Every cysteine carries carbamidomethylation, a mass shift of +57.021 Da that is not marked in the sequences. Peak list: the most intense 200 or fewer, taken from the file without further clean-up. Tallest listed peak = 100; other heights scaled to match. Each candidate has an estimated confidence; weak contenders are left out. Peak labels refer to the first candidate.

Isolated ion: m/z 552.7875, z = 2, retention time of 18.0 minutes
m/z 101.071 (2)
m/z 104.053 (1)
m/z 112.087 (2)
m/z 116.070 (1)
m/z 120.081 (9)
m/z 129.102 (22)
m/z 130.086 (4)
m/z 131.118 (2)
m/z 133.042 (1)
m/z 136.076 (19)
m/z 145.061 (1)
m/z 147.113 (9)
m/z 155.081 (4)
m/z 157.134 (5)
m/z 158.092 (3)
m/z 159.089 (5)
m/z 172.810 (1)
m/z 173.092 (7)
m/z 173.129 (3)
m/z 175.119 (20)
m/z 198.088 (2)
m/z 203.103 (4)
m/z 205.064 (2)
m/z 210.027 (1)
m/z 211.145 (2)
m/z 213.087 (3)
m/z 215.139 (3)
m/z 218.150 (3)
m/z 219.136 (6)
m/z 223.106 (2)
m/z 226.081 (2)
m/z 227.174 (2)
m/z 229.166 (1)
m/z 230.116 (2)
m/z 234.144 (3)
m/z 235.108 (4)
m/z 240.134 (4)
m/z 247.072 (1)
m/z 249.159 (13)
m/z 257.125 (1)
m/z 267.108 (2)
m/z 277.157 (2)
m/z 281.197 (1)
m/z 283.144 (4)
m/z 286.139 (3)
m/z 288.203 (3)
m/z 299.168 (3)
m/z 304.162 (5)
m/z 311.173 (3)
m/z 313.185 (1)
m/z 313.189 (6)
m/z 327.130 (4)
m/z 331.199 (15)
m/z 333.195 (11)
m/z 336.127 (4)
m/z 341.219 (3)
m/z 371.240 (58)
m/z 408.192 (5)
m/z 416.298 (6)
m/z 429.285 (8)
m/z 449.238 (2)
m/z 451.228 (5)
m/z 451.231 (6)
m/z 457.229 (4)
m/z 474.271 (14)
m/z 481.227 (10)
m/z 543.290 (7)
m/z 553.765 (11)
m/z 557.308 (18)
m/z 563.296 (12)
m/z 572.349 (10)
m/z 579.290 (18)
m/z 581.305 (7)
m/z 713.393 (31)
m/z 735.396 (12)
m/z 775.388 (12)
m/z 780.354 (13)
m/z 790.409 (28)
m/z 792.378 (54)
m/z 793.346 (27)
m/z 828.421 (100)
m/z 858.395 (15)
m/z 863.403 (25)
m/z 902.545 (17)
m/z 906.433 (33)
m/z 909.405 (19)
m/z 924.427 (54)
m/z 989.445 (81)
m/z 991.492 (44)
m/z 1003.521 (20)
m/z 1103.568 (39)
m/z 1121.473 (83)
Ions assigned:
y1: 175.119
y3: 371.240
y5: 557.308
y7: 713.393
y8: 828.421
y9: 991.492
b2: 277.157
y1-NH3: 158.092
a2: 249.159
int(VAD): 286.139
imm. R-NH3: 112.087
imm. Y: 136.076
Likeliest peptide: IYDGVADPVR
How sure: firm, 99%
Mods: none | Molecular formula: C49H77N13O16 | Calculated mass: 1103.5611 Da | Precursor error: -0.6 ppm | Bonds covered: 6 of 9 | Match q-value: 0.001 | Protein match: Haloacid dehalogenase (CHLRE_06g278117v5, A0A2K3DNW2) | Observed mass: 1103.560 Da

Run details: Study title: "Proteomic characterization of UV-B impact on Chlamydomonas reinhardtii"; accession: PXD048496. Sample: Chlamydomonas reinhardtii. The sample: material: cells, membrane-enriched pellet; treatment: UV-B; time: 16 h; medium: High Salt Medium. The peptides come from proteins digested with trypsin. Which instrument? Q Exactive HF.